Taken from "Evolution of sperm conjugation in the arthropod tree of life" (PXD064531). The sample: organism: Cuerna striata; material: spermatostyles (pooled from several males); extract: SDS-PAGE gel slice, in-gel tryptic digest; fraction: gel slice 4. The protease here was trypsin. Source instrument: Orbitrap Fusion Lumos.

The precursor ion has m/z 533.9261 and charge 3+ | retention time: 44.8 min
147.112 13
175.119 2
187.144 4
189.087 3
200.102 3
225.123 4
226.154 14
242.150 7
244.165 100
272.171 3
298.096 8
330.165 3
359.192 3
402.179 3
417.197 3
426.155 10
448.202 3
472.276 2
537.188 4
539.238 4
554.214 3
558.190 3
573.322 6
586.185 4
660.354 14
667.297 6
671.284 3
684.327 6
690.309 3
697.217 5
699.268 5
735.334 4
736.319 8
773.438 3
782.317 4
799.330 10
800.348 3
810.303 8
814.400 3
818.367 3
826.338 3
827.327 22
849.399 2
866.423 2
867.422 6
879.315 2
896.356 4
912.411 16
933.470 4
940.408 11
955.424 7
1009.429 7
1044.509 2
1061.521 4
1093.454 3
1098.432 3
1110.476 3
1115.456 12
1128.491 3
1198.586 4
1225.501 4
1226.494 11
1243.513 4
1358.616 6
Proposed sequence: LQC(+57.02)HQC(+57.02)LSTIDPK [99%]
Molecular formula: C66H110N20O22S2
Calculated monoisotopic mass: 1598.7545 Da
Precursor mass error: +1.2 ppm
Share of listed intensity explained: 71%
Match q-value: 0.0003
Measured neutral mass: 1598.756 Da
Order not fixed by the main ion series: L1-Q2
Fragment ions: {"y2": 244.165, "b6": 827.327, "a7": 912.411, "y6": 660.354, "y2-H2O": 226.154, "y1": 147.112, "b7": 940.408, "a6": 799.330, "int QC(+57.02)H": 426.155, "b6-NH3": 810.303, "int C(+57.02)H": 298.096, "b2": 242.150, "b8-H2O": 1009.429, "y11": 1358.616, "b5": 667.297, "y5": 573.322, "b4": 539.238, "int C(+57.02)HQC(+57.02)": 586.185, "y12-NH3 2+": 735.334, "y8": 933.470, "y10": 1198.586, "y9": 1061.521, "b2-NH3": 225.123, "y3": 359.192, "b9-H2O": 1110.476, "int QC(+57.02)HQ": 554.214, "int TID": 330.165, "int STID": 417.197, "int ST": 189.087, "b3": 402.179, "y7": 773.438, "b9": 1128.491, "y4": 472.276, "y9-NH3": 1044.509}